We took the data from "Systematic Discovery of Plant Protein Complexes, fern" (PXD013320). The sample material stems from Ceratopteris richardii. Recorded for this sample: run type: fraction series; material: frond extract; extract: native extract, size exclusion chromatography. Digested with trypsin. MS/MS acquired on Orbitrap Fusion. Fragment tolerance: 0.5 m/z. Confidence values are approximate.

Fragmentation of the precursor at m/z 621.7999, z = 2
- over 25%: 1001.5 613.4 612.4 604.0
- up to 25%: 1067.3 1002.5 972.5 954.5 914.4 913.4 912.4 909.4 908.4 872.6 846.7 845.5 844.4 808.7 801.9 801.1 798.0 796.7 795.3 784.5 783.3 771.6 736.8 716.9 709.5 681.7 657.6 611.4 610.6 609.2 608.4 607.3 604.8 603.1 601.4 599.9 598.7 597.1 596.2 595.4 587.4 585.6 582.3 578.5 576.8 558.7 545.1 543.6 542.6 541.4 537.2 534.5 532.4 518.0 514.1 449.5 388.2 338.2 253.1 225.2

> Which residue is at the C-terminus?
R, that is, arginine.

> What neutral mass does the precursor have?
First m/z − 1.00728, then × 2: 1241.585 Da.

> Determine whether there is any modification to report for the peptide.
Yes. Present: carbamidomethylation on C8.

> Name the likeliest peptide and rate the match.
IQEYIFGC[Carbamidomethyl]GR - 0.98

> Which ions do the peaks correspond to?
- b2-NH3, 225.2
- y4, 449.5
- b4, 534.5
- y5, 596.2
- prec-H2O(2+), 612.4
- y6, 709.5
- y7, 872.6
- y8, 1001.5
- y8 M+1, 1002.5

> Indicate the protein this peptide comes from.
Peptidase A1 domain-containing protein (KP509_13G071400, A0A8T2TIP8), residues 248 to 257.

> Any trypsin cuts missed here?
No missed sites.